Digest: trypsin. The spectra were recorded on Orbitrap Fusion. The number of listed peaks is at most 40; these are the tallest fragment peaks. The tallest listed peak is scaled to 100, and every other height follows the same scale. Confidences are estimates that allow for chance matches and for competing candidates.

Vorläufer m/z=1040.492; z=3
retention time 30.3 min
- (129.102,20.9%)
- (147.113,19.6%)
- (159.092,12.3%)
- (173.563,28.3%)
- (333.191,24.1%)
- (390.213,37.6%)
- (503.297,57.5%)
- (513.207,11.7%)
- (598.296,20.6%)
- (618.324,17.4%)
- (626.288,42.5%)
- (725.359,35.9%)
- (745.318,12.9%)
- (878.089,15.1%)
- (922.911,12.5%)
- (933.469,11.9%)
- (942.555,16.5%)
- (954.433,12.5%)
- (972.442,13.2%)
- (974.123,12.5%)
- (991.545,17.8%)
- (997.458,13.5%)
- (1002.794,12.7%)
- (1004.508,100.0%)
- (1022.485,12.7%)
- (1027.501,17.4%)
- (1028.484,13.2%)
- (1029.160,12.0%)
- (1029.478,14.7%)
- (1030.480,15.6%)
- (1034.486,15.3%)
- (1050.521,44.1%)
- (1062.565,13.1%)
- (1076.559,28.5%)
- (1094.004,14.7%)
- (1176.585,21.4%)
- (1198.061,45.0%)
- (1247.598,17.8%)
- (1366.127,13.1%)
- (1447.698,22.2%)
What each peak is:
* 503.297 = y4
* 1198.061 = y22++
* 626.288 = b6
* 390.213 = y3
* 725.359 = b7
* 333.191 = y2
* 1447.698 = y13
* 1176.585 = y10
* 129.102 = y1-H2O
* 598.296 = a6
* 147.113 = y1
* 1247.598 = y23++
* 618.324 = y5
* 1034.486 = precursor-H2O+++
* 1094.004 = b21++
* 972.442 = b19++
* 1002.794 = y28+++
* 922.911 = b18++
* 159.092 = imm(W)
* 933.469 = y8
Matches:
* ISSSNHVGNSMTSQNKGDVDKSIDDIGWK 0.90
Modifications: none
Elemental formula: C129H207N39O49S
Share of listed intensity explained: 53%
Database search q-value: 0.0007
Precursor neutral mass: 3118.454 Da